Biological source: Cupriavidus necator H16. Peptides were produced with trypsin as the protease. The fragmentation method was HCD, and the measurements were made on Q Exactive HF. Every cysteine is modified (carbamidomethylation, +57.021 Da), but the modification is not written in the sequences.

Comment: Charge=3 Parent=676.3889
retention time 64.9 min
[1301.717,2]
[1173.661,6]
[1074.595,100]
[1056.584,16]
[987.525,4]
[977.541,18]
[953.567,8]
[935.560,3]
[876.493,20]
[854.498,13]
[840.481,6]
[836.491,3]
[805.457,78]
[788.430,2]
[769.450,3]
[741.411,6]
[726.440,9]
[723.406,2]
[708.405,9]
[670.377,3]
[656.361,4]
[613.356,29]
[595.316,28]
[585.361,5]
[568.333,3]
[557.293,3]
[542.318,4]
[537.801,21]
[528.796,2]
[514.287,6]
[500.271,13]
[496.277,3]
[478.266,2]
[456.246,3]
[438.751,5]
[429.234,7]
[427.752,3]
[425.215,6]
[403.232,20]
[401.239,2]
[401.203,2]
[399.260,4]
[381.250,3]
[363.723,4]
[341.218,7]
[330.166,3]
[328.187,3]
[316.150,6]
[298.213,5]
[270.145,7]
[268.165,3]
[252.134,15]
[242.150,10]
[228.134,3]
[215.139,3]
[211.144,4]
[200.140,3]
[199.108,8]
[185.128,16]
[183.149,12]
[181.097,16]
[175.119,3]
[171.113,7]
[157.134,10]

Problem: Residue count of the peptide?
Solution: 19 residues long.

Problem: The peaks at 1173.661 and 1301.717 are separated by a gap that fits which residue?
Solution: Subtraction gives 128.056, which matches the residue mass of glutamine (Q) (128.059).

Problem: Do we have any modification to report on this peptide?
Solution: No, nothing to report.

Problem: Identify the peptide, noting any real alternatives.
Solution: LALTDVIQVPTAPIGIYSR (confident, 99%)

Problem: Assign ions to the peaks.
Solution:
* 1074.595 = y10
* 805.457 = y7
* 613.356 = b6
* 595.316 = y5
* 537.801 = y10²⁺
* 403.232 = y7²⁺
* 876.493 = y8
* 977.541 = y9
* 181.097 = int(PT-H2O)
* 185.128 = b2
* 1056.584 = y10-H2O
* 252.134 = int(PTA-H2O)
* 854.498 = b8
* 183.149 = int(PI-CO)
* 157.134 = a2
* 242.150 = int(IQ)
* 726.440 = b7
* 708.405 = y6
* 199.108 = int(PT)
* 953.567 = b9
* 270.145 = int(PTA)
* 341.218 = int(VIQ)
* 429.234 = int(LTDV)
* 171.113 = int(IG)
* 514.287 = b5
* 1173.661 = y11
* 316.150 = int(TDV)
* 425.215 = y3
* 438.751 = y8²⁺
* 298.213 = b3
* 585.361 = a6
* 211.144 = int(PI)
* 399.260 = b4
* 496.277 = b5-H2O
* 268.165 = int(PIG)
* 381.250 = b4-H2O
* 200.140 = int(QV-CO)
* 330.166 = int(LTD)
* 215.139 = int(LT)
* 456.246 = int(DVIQ)
* 935.560 = b9-H2O
* 836.491 = b8-H2O
* 328.187 = int(DVI)
* 228.134 = int(QV)
* 175.119 = y1
* 788.430 = y7-NH3
* 528.796 = y10-H2O²⁺
* 1301.717 = y12
* 401.203 = int(ALTD)

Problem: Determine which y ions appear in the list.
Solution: y1, y3, y5, y6, y7, y8, y9, y10, y11 and y12.

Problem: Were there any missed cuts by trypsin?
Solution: It has none.

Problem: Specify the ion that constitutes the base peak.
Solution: That peak, m/z 1074.595, is y10: the last 10 residues (PTAPIGIYSR), charge 1+.

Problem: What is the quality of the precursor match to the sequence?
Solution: Compared with the calculated m/z (676.3894), the error amounts to -0.7 ppm.